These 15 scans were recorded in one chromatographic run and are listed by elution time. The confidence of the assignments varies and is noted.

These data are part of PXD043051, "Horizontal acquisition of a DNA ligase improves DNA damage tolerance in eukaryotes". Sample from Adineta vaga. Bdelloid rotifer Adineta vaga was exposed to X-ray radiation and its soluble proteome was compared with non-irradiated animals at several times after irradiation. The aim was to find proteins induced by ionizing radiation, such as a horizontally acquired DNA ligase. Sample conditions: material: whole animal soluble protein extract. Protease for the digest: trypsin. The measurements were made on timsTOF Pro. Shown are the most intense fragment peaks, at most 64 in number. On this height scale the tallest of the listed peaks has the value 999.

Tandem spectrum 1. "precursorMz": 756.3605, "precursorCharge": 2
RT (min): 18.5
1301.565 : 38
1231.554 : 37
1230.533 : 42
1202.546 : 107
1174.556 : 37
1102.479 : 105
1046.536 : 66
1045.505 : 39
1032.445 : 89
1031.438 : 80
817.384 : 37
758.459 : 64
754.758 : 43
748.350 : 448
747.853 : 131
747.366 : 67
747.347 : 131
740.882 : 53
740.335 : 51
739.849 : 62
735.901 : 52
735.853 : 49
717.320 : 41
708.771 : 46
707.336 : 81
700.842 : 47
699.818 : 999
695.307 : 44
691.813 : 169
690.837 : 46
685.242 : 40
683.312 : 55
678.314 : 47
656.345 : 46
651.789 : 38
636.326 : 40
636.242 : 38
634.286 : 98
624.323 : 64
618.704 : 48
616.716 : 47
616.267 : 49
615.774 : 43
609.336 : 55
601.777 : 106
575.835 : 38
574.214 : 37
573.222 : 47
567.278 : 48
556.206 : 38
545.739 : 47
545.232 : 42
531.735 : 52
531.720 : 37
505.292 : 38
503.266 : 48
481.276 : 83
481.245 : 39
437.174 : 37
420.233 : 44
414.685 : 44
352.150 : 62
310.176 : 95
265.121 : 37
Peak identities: y13++ = 699.818, parent-NH3++ = 747.853, parent-H2O++ = 747.347, b12 = 1202.546, y10 = 1102.479, y2 = 310.176, y9 iso1 = 1032.445, b5 = 481.276, y9 = 1031.438, b7 = 609.336, y4 = 567.278, y5-NH3 = 678.314, y11++ = 615.774, y11 = 1230.533, y12 = 1301.565, b9 = 817.384
Sequences that fit: {"IPAQAGAGEQQEYK, carrying a sodium ion in place of a proton (+21.982 Da) at an undetermined site": 0.90}

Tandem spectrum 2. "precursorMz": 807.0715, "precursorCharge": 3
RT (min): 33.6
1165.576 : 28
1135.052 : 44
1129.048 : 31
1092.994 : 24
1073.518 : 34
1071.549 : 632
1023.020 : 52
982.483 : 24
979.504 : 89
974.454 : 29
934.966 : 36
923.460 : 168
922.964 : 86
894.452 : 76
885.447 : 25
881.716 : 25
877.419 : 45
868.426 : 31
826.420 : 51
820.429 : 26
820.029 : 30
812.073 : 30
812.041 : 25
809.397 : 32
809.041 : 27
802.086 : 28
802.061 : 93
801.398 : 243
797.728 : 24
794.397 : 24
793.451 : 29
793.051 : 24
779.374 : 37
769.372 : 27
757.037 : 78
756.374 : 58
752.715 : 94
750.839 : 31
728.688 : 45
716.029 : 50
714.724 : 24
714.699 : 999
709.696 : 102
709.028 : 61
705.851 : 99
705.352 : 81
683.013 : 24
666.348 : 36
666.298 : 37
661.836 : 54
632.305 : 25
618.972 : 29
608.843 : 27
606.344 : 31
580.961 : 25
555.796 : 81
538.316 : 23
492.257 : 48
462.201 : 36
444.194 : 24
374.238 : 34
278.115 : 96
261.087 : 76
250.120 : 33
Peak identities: y19+++ = 714.699, y19++ = 1071.549, parent-NH3+++ = 801.398, y16++ iso1 = 923.460, y12++ iso1 = 705.851, b2 = 278.115, y20+++ = 752.715, y17++ = 979.504, y16++ = 922.964, y12++ = 705.352, b2-NH3 = 261.087, y15++ = 894.452, y11++ = 661.836, y18++ = 1023.020, internal PSLGH = 492.257, b4 = 462.201, y3 = 374.238, a2 = 250.120, b6 = 632.305, y15-H2O++ = 885.447
Sequences that fit: {"YNPSLGHLQSADK[Carbamidomethyl]TNAQYVQK": 0.35}

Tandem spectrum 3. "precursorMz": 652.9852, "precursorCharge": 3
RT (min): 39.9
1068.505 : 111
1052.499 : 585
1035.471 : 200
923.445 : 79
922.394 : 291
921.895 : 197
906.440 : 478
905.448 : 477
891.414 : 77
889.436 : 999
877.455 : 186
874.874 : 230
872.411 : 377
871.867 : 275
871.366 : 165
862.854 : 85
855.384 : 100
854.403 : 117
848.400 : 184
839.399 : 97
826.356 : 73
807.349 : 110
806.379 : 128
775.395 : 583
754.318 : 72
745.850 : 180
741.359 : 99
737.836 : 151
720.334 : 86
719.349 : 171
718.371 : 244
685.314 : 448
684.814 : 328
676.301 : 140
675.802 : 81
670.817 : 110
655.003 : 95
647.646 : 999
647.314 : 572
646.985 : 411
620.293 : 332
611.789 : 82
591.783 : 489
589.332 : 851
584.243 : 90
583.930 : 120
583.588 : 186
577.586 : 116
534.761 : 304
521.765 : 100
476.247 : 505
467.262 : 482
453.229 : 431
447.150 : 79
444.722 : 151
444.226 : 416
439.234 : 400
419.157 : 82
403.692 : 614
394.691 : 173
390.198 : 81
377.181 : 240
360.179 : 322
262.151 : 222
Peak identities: parent-NH3+++ iso1 = 647.646, y8 = 889.436, y5 = 589.332, b8++ = 403.692, y9 = 1052.499, y7 = 775.395, parent-NH3+++ = 647.314, y4 = 476.247, b11++ = 591.783, b5 = 467.262, y17-NH3++ = 906.440, b9 = 905.448, b13++ iso1 = 685.314, b9++ = 453.229, b9-H2O++ = 444.226, parent-H2O+++ = 646.985, y8-NH3 = 872.411, b12++ = 620.293, b13++ = 684.814, b7++ = 360.179, b10++ = 534.761, y6 = 718.371, y3 = 377.181, y2 = 262.151, y9-NH3 = 1035.471, a9 = 877.455, b16++ = 848.400, y13++ = 745.850, b8-H2O++ = 394.691, b7 = 719.349, b13-NH3++ = 676.301, b8 = 806.379, b10 = 1068.505, b14++ = 741.359, b16-H2O++ = 839.399, b13-H2O++ = 675.802
Sequences that fit: {"QGS[Dehydrated]IVHDSVYNGEIVDSR": 0.75}

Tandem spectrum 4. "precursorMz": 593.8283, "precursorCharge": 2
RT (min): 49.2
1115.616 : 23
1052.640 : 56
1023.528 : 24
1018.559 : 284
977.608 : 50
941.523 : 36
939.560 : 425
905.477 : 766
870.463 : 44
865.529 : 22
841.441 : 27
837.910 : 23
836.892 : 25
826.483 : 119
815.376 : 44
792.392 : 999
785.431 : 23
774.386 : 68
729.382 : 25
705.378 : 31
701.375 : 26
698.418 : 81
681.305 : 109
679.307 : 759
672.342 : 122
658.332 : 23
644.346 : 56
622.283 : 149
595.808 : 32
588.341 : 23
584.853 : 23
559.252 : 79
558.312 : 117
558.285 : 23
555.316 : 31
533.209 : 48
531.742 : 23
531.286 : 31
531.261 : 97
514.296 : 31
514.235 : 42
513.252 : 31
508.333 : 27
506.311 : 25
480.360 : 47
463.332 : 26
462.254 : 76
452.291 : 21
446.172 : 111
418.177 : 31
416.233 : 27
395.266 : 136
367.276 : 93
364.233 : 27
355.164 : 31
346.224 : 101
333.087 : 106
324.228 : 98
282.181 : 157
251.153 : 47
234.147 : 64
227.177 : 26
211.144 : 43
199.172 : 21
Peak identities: no assignments
Sequences that fit: not identified

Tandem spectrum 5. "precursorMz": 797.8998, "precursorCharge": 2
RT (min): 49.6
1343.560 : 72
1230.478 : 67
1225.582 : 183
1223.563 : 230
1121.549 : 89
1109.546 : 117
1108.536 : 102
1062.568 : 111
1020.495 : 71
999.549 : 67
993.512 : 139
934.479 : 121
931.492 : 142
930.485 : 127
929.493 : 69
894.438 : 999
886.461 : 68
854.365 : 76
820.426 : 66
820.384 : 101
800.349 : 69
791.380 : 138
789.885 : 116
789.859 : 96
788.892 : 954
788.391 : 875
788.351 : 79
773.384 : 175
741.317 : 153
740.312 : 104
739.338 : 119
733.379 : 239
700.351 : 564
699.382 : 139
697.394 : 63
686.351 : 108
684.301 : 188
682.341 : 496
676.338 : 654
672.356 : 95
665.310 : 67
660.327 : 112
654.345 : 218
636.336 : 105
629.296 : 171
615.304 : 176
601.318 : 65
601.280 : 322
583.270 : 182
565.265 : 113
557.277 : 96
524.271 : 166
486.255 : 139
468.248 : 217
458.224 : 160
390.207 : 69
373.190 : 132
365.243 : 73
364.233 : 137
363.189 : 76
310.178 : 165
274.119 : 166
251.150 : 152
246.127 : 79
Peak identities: y7 = 894.438, parent-H2O++ iso1 = 788.892, parent-H2O++ = 788.391, y11++ = 676.338, b6 = 700.351, b6-H2O = 682.341, b5 = 601.280, y10 = 1223.563, b4-H2O = 468.248, y5 = 684.301, b5-H2O = 583.270, y4 = 524.271, y2 = 310.178, internal KDDV = 458.224, y8 = 993.512, b4 = 486.255, y9 iso1 = 1109.546, y9 = 1108.536, a6 = 672.356
Sequences that fit: {"ELKDDVPLC[Carbamidomethyl]DVYK at M+1": 0.99}

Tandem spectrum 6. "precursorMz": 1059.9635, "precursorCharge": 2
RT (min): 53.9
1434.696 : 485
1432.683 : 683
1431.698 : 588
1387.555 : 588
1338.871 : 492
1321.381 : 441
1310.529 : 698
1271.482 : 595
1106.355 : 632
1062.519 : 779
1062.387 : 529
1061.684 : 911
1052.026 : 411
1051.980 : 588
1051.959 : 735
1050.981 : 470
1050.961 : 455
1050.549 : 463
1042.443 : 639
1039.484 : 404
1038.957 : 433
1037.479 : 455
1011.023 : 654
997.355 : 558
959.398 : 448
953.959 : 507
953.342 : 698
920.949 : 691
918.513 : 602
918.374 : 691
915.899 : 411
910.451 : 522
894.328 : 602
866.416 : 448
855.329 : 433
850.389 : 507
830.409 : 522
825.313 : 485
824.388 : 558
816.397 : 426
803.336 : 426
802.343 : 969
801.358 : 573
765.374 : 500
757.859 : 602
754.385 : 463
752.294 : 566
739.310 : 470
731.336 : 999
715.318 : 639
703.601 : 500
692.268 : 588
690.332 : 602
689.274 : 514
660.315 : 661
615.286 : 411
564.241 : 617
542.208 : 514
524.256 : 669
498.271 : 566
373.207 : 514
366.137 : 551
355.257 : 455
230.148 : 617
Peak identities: b7 = 731.336, y7 = 802.343, y6 = 715.318, y11 = 1387.555, y4 = 498.271, parent-NH3++ = 1050.961
Sequences that fit: {"IATLGDC[Carbamidomethyl]YYC[Carbamidomethyl]VSGC[Carbamidomethyl]PEPR at M+1": 0.50}

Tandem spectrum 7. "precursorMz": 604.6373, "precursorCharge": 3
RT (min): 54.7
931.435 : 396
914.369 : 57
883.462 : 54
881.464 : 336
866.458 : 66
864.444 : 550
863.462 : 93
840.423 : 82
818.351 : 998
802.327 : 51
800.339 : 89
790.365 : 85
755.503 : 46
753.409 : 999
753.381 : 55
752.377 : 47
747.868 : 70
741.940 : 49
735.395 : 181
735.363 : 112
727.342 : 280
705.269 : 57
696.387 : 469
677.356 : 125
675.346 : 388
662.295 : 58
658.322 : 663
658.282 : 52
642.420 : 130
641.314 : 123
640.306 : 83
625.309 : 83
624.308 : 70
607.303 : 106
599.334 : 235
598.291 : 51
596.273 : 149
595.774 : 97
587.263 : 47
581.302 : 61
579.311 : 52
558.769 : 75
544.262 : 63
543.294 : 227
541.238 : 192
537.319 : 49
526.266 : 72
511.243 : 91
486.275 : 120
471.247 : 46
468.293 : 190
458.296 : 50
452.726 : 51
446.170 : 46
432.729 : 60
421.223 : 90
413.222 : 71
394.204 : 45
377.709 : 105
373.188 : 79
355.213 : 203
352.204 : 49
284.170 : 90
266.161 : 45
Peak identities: y7 = 753.409, b8 = 818.351, b7 = 658.322, y8-NH3 = 864.444, y6 = 696.387, b9 = 931.435, y8 = 881.464, y5 = 599.334, b6-H2O = 543.294, y3 = 355.213, y4 = 468.293, b5-H2O = 486.275, y2 = 284.170, b8-H2O = 800.339, b7-H2O = 640.306, b4-H2O = 373.188, internal PMLA = 413.222, y2-H2O = 266.161
Sequences that fit: {"GVYAIGD[Dehydrated]C[Carbamidomethyl]IQGPMLAHK": 0.35}

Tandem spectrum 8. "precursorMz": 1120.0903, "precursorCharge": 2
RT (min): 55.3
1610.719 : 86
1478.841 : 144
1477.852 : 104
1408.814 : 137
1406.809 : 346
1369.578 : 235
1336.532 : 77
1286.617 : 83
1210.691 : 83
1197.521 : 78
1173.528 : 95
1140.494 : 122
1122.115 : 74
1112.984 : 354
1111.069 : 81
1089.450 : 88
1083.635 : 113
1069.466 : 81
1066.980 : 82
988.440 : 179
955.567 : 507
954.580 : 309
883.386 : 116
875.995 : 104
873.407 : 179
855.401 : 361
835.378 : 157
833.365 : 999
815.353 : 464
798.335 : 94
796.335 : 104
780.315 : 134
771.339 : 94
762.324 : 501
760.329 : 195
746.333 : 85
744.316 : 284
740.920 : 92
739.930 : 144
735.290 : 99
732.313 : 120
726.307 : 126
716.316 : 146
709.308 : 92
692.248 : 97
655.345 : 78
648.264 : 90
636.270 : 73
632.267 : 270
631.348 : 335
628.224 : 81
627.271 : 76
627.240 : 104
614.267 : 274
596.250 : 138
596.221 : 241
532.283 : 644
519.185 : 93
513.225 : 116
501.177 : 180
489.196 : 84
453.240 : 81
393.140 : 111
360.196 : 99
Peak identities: b9 = 833.365, y5 = 532.283, b8 = 762.324, b9-H2O = 815.353, y13 = 1406.809, y6 = 631.348, y9 = 954.580, b8-H2O = 744.316, y17++ = 875.995, y14 = 1477.852, y3 = 360.196, b5 = 489.196, y11 = 1210.691, parent-H2O++ = 1111.069
Sequences that fit: {"TSNADSSVAPVQQPLLVTANAR": 0.90}

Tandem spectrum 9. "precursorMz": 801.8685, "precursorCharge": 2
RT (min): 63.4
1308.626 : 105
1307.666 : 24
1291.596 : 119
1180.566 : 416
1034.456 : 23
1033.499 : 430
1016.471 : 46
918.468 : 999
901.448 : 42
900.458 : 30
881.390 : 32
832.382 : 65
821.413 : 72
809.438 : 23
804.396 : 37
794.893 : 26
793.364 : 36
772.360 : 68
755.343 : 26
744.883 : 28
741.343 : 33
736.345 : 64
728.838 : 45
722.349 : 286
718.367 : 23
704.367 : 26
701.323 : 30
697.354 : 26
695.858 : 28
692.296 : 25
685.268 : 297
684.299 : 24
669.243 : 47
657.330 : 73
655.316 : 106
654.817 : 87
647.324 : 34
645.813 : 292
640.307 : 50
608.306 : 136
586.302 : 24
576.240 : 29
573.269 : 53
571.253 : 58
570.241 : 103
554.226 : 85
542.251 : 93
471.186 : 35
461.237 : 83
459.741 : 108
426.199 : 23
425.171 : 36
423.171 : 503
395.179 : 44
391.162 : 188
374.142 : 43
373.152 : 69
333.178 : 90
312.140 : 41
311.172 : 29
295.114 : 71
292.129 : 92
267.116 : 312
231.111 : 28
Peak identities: no assignments
Sequences that fit: unidentified

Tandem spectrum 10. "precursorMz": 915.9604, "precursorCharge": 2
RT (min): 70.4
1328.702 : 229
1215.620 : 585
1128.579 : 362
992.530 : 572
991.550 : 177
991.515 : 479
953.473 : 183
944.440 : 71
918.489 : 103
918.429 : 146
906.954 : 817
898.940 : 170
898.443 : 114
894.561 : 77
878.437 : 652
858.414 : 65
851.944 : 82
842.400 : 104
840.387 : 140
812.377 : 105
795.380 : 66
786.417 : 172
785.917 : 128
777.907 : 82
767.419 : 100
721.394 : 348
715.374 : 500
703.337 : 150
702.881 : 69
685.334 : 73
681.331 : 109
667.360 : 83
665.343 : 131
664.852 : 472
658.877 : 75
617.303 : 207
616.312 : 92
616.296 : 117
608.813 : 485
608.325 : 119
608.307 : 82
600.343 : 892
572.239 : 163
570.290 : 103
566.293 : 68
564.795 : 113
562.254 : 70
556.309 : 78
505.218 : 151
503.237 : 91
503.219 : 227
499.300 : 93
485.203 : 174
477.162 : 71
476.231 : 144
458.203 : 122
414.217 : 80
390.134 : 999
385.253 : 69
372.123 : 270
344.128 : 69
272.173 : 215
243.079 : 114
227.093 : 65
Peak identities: no assignments
Sequences that fit: none found

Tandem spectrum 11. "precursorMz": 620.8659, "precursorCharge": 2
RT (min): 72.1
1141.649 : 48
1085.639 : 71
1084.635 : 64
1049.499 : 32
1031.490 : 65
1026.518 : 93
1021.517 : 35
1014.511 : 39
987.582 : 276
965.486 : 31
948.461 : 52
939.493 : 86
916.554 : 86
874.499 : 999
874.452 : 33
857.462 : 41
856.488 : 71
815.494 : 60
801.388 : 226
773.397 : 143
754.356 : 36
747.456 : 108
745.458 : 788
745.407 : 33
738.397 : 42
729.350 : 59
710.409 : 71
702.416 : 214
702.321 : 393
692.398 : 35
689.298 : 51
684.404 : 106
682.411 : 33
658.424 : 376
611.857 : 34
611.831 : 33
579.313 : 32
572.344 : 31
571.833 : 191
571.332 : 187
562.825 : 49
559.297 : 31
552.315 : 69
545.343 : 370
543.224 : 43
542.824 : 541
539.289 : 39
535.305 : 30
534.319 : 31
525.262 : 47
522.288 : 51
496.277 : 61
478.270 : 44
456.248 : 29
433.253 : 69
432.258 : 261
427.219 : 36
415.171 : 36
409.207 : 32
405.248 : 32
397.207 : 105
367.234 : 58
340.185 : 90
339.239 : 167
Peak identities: no assignments
Sequences that fit: unknown

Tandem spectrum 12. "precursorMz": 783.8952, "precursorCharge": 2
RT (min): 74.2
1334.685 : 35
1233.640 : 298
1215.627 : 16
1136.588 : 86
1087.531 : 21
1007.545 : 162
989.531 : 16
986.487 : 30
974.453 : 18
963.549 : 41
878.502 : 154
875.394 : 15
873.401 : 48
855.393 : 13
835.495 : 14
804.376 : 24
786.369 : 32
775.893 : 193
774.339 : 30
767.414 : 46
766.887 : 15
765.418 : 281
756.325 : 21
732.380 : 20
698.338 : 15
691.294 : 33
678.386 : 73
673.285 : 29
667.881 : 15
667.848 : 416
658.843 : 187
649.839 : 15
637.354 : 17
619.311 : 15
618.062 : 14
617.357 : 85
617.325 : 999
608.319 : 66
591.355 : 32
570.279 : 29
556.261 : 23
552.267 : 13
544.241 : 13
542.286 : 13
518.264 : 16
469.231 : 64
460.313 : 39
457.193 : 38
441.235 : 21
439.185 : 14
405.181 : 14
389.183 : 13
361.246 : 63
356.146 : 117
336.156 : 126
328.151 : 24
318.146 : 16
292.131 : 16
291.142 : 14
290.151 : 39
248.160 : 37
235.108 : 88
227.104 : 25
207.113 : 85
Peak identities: y9 = 963.549, y5 = 637.354, y7 = 835.495
Sequences that fit: {"DSASGWGAVVYVVEK": 0.45}

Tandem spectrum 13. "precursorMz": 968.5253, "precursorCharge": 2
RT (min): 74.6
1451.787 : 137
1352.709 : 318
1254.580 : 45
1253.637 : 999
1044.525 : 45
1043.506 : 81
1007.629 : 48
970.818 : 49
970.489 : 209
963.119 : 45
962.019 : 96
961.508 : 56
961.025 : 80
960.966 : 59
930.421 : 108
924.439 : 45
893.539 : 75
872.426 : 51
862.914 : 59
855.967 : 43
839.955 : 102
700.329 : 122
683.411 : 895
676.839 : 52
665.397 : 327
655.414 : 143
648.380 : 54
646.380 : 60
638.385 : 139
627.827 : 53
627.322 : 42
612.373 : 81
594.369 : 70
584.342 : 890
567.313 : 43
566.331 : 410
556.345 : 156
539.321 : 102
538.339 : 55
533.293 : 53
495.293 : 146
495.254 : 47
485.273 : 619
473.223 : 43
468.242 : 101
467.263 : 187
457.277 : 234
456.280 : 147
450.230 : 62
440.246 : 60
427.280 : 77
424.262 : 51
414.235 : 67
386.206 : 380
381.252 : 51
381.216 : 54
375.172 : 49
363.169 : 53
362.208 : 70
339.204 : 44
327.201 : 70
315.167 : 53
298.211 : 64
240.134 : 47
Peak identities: y11 = 1253.637, b7 = 683.411, b6 = 584.342, b5 = 485.273, b6-H2O = 566.331, b4 = 386.206, b7-H2O = 665.397, y12 = 1352.709, a5 = 457.277, b5-H2O = 467.263, a6 = 556.345, a7 = 655.414, y13 = 1451.787, y6 = 700.329, y8 = 930.421, y15++ = 839.955, b5-NH3 = 468.242, y9 = 1043.506, b9 = 893.539, internal VQV = 327.201, internal SVQV = 414.235, internal VVV = 298.211, y4 = 450.230, internal SVQ = 315.167, y11++ iso1 = 627.827, b3-H2O = 240.134, b6-NH3 = 567.313, y11++ = 627.322
Sequences that fit: {"ASVQVVVPLLSE[Methyl]SYSSTR": 0.90}

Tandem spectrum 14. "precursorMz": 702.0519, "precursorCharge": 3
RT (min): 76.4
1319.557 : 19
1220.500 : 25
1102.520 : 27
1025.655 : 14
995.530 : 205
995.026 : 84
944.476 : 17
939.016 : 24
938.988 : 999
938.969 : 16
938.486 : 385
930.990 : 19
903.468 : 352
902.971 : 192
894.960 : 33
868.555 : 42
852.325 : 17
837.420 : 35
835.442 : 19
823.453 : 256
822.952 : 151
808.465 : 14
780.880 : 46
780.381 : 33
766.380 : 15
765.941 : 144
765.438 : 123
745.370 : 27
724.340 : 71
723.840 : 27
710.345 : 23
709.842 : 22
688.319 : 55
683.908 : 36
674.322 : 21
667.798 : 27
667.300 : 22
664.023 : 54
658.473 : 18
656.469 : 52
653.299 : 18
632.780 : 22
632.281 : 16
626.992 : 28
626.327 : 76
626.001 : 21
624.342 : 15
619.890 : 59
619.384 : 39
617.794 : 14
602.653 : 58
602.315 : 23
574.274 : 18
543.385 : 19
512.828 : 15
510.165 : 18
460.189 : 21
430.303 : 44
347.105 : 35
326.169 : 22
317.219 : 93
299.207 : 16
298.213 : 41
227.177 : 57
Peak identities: no assignments
Sequences that fit: unidentified

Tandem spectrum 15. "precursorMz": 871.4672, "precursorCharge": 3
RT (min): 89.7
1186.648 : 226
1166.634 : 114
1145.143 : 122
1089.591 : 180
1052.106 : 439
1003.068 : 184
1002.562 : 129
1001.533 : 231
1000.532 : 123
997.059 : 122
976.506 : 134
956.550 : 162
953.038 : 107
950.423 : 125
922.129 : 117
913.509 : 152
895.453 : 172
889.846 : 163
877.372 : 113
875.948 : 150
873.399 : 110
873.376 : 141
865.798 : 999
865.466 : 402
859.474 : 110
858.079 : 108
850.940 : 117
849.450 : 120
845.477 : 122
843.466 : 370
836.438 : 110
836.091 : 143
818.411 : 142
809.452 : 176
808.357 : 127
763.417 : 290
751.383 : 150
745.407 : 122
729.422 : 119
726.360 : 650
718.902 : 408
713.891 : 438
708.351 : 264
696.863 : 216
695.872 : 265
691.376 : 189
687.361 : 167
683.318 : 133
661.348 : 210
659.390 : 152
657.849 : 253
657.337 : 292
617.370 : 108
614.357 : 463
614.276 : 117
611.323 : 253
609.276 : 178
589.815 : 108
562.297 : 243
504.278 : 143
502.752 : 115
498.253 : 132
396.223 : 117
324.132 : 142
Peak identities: no assignments
Sequences that fit: not identified